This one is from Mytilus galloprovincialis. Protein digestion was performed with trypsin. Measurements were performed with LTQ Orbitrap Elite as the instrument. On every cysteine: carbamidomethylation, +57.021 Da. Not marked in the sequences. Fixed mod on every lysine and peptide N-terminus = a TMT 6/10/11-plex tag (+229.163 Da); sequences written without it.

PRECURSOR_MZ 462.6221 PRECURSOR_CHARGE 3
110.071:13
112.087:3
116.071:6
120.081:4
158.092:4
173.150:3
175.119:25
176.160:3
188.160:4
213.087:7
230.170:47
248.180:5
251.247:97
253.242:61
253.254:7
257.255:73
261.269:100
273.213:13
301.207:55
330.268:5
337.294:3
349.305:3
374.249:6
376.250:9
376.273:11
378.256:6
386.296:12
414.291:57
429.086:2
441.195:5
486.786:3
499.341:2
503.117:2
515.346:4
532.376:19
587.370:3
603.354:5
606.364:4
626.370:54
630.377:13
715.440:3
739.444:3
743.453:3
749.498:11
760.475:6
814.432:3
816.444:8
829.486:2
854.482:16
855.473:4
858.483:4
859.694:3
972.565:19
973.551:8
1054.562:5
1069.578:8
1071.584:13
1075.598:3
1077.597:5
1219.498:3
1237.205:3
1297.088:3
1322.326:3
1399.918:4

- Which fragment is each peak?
  - y1 +R, 175.119
- y2 +K, 532.376
- y6, 972.565
- y6^2+, 486.786
- b1 +A, 301.207
- b2 +I, 414.291
- b4 +PD, 626.370
- b6 +ID, 854.482
- y1-NH3, 158.092
- y2-NH3, 515.346
- y3-NH3, 630.377
- y4-NH3, 743.453
- y5-NH3, 858.483
- a1, 273.213
- a2, 386.296
- internal PDID, 441.195
- immonium R-NH3, 112.087
- cleaved tag, 230.170

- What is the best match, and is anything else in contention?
  AIPDIDKR (confidence 0.99)

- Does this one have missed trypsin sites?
  1 altogether: after K7.